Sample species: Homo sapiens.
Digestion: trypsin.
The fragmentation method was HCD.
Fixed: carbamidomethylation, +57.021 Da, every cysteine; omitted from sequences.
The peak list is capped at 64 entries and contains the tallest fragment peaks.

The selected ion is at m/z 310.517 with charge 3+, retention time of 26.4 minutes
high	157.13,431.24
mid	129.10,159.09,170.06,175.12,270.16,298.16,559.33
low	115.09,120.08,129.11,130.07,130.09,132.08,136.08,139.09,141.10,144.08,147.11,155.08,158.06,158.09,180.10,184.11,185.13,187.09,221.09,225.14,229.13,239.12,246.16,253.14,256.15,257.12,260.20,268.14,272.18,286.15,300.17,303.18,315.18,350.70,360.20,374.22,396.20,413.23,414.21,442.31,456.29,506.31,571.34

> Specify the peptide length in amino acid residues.
9 amino acid residues.

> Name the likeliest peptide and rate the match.
ALWKGAGAR
Confidence in the match: very strong, 99%
Alternative assignments: none close

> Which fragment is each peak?
175.12 is y1, 246.16 is y2, 303.18 is y3, 374.22 is y4, 431.24 is y5, 559.33 is y6, 185.13 is b2, 158.09 is y1-17, 229.13 is y2-17, 286.15 is y3-17, 414.21 is y5-17, 157.13 is a2, 257.12 is GAGA internal, 315.18 is WK internal, 129.11 is imm(R), 159.09 is imm(W)

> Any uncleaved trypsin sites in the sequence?
n = 1; after K4.

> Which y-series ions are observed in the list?
y1, y2, y3, y4, y5 and y6.

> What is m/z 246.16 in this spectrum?
For m/z 246.16, the assignment is y2: the last 2 residues (AR), charge 1+.

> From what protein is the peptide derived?
Electrogenic aspartate/glutamate antiporter SLC25A13, mitochondrial (SLC25A13, Q9UJS0), residues 577 to 585.